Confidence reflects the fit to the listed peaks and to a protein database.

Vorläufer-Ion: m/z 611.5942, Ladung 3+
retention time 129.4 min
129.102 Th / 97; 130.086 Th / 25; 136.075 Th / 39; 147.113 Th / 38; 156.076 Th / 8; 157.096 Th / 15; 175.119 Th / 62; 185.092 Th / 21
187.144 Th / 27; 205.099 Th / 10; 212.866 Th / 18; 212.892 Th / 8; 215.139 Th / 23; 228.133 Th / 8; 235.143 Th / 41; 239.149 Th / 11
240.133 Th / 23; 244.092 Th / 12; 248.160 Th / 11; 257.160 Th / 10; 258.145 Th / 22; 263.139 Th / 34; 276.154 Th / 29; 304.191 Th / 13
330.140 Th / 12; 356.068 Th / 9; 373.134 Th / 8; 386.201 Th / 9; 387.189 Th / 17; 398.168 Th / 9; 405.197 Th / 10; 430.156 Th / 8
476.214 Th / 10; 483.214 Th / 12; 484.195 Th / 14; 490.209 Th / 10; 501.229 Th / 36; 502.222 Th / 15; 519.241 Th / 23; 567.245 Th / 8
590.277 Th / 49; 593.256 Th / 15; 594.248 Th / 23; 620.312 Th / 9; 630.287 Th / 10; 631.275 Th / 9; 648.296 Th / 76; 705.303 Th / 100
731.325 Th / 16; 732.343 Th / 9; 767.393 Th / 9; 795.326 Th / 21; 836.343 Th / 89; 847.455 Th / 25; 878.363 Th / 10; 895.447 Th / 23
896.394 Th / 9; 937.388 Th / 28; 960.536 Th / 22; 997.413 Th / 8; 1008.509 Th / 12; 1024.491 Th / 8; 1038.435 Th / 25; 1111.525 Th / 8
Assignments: 147.113 is y_1 +K | 276.154 is y_2 +E | 405.197 is y_3 +E | 519.241 is y_4 +N | 590.277 is y_5 +A | 705.303 is y_6 +D | 836.343 is y_7 +M | 937.388 is y_8 +T | 1038.435 is y_9 +T | 257.160 is b_2 +KQ | 386.201 is b_3 +E | 501.229 is b_4 +D | 648.296 is b_5 +F | 795.326 is b_6 +M[Oxidation] | 398.168 is b_6 2+ | 129.102 is y_1-H2O | 130.086 is y_1-NH3 | 258.145 is y_2-H2O | 387.189 is y_3-H2O | 239.149 is b_2-H2O | 240.133 is b_2-NH3 | 185.092 is b_3-NH3 2+ | 483.214 is b_4-H2O | 630.287 is b_5-H2O | 631.275 is b_5-NH3 | 878.363 is b_7-H2O | 490.209 is b_8-H2O 2+ | 244.092 is int. NE | 373.134 is int. QED | 430.156 is int. DANE
Top hit: KQEDFM[Oxidation]TTMDANEEK
Reliability: 99%
Mods: oxidation on M6
Chemical formula: C74H117N19O31S2
Theoretical neutral mass: 1831.7604 Da
Cleavages seen: 13 of 14
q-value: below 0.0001
Observed mass: 1831.761 Da
Residues whose order the peaks leave open: K1-Q2

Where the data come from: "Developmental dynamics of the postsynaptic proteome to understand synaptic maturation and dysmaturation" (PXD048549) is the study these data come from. Species listed for the study: Callithrix jacchus and Mus musculus. Proteolytic enzyme: trypsin. Instrument = Q Exactive HF-X; fragmentation = HCD.